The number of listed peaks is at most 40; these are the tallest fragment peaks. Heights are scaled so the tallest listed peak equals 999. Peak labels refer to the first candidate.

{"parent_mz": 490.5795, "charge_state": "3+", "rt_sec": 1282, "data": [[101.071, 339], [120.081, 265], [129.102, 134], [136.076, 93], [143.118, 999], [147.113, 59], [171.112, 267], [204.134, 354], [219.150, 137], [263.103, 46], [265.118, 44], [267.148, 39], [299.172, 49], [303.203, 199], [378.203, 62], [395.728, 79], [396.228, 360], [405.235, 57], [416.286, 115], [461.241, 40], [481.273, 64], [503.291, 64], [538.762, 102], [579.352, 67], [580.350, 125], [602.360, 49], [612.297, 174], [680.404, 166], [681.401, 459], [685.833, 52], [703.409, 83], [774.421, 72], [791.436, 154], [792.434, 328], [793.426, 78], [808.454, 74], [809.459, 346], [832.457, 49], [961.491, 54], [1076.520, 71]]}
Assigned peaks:
503.291: y4
602.360: y5 +V
703.409: y6 +T
832.457: y7 +E
961.491: y8 +E
1076.520: y9 +D
538.762: y9++
612.297: y10++ +F
685.833: y11++ +F
219.150: a2
120.081: immonium F
Best match: VFFDEETVEKAR
How sure: 99%
Modified residues: none
Chemical formula: C66H100N16O22
Matched intensity: 17%
Backbone bonds with an ion: 8 of 11
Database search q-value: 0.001
From protein: Trimethylamine methyltransferase (CPZ25_014370, A0A4P9CC87)
Residues: 52-63
Species: Eubacterium maltosivorans

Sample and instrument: The origin of the sample is Eubacterium maltosivorans. Digestion: trypsin. These are HCD spectra acquired on Orbitrap Exploris 480.